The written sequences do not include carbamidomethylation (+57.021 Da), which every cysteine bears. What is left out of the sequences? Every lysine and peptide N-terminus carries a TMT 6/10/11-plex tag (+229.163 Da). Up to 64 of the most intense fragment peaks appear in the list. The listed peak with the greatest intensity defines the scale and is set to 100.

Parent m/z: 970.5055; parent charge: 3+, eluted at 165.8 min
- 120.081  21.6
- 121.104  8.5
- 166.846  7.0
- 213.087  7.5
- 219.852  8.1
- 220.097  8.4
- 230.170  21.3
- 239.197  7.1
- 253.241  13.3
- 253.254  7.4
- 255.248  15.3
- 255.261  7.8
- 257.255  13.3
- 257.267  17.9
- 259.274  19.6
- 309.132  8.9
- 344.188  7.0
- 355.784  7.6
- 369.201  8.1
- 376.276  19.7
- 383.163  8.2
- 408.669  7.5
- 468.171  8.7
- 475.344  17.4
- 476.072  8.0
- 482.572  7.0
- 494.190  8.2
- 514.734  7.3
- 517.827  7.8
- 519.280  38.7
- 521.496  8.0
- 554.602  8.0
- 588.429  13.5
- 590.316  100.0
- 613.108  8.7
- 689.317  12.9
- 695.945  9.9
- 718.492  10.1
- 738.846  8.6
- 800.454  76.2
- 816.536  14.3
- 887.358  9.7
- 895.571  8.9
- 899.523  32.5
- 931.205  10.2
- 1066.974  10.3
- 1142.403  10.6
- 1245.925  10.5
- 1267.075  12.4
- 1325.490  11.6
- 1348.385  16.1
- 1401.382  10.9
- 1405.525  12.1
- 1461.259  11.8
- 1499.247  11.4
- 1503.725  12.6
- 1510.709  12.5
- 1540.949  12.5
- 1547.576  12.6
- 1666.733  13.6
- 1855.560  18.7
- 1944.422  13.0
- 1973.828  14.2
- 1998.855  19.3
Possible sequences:
1) SMAAPLVFNCSAPDTGNMEVLVK [fairly high]
Calculated monoisotopic mass: 2908.4903 Da
Mass error: +1.5 ppm
Bonds covered: 8 of 22
Measured neutral mass: 2908.495 Da
Order not shown by the fragments: S1-A3, P5-L6, F8-M18, E19-V20
Marked peaks: immonium F at 120.08, intact tag at 230.17, y_1 at 376.28, y_2 at 475.34, b_3 at 519.28, y_3 at 588.43, b_4 at 590.32, b_6 at 800.45, y_5 at 816.54, b_7 at 899.52

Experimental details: The sample material stems from Mytilus galloprovincialis. Recorded for this sample: material: oocytes; multiplexed conditions: seawater control, DMSO 1.5 M, ethylene glycol 1.5 M, each cryoprotectant with flash freezing or monitored slow freezing; fraction: 6. The protein sample was treated with trypsin for digestion. Data were collected on LTQ Orbitrap Elite.